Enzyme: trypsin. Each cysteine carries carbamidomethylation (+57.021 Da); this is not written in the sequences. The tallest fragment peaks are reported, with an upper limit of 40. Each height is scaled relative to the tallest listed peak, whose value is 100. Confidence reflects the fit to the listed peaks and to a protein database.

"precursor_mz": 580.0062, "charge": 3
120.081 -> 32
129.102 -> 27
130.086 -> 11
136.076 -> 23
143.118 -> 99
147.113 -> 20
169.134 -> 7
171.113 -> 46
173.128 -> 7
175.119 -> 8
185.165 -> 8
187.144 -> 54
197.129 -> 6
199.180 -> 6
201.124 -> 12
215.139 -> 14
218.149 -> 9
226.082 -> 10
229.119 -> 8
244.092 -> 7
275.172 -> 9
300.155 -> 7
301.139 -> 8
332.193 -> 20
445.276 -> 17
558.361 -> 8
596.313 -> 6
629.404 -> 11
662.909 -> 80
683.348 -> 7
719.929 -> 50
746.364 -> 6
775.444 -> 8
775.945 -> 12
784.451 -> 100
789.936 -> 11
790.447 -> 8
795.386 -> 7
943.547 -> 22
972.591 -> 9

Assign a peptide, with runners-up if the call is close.
AVENPVRPFVAILGGAK
Match probability: 0.99

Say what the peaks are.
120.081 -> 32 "F immonium"
129.102 -> 27 "y1-H2O+"
130.086 -> 11 "y1-NH3+"
136.076 -> 23 "unknown"
143.118 -> 99 "a2+"
147.113 -> 20 "y1+"
169.134 -> 7 "PV-CO internal"
171.113 -> 46 "b2+"
173.128 -> 7 "unknown"
175.119 -> 8 "unknown"
185.165 -> 8 "unknown"
187.144 -> 54 "unknown"
197.129 -> 6 "PV internal"
199.180 -> 6 "unknown"
201.124 -> 12 "y2-NH3+"
215.139 -> 14 "unknown"
218.149 -> 9 "y2+"
226.082 -> 10 "EN-H2O internal"
229.119 -> 8 "VE internal"
244.092 -> 7 "EN internal"
275.172 -> 9 "y3+"
300.155 -> 7 "b3+"
301.139 -> 8 "unknown"
332.193 -> 20 "y4+"
445.276 -> 17 "y5+"
558.361 -> 8 "y6+"
596.313 -> 6 "unknown"
629.404 -> 11 "y7+"
662.909 -> 80 "y13++"
683.348 -> 7 "unknown"
719.929 -> 50 "y14++"
746.364 -> 6 "unknown"
775.444 -> 8 "y15-H2O++"
775.945 -> 12 "y15-NH3++"
784.451 -> 100 "y15++"
789.936 -> 11 "unknown"
790.447 -> 8 "unknown"
795.386 -> 7 "unknown"
943.547 -> 22 "unknown"
972.591 -> 9 "y10+"

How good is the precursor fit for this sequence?
Since the calculated m/z is 580.0052, the error works out to +1.7 ppm.

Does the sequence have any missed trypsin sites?
No.

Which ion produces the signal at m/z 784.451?
That peak, m/z 784.451, is y15++: the last 15 residues (ENPVRPFVAILGGAK), charge 2+.